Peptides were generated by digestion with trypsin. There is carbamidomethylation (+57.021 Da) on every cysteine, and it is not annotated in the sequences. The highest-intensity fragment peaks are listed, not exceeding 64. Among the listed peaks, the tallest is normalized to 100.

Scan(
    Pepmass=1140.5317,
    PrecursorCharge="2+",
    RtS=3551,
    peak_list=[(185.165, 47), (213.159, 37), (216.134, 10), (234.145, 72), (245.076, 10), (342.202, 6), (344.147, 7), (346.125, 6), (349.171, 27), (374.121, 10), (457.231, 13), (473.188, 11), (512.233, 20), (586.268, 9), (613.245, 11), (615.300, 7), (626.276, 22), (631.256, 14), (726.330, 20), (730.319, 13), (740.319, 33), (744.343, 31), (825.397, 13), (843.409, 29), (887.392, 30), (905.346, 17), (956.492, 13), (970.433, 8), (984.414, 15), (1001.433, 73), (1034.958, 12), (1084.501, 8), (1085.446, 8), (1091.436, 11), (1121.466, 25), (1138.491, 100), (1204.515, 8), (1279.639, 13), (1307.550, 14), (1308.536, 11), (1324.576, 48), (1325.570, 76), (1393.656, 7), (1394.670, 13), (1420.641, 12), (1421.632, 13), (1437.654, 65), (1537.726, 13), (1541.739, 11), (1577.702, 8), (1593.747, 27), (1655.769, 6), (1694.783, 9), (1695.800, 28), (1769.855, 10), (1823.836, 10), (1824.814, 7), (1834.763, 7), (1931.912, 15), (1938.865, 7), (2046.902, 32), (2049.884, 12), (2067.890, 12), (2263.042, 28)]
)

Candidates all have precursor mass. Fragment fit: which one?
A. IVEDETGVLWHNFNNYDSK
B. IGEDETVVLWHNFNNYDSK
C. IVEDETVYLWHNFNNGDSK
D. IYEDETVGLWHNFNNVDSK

Selected: A, IVEDETGVLWHNFNNYDSK.

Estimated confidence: near certain
Peak identities:
y2: 234.145
y3: 349.171
y4: 512.233
y5: 626.276
y6: 740.319
y7: 887.392
y8: 1001.433
y9: 1138.491
y10: 1324.576
y11: 1437.654
y13: 1593.747
y14: 1694.783
y15: 1823.836
y16: 1938.865
y17: 2067.890
b2: 213.159
b3: 342.202
b4: 457.231
b5: 586.268
b7: 744.343
b8: 843.409
b9: 956.492
b11: 1279.639
b12: 1393.656
b16: 1931.912
b17: 2046.902
y2-H2O: 216.134
y8-NH3: 984.414
y9-NH3: 1121.466
y10-NH3: 1307.550
y11-NH3: 1420.641
y17-H2O: 2049.884
b7-H2O: 726.330
b8-H2O: 825.397
a2: 185.165
internal-ED: 245.076
internal-VED: 344.147
internal-DET: 346.125
internal-EDE: 374.121
internal-VEDE: 473.188
y10 13C: 1325.570
y11-NH3 13C: 1421.632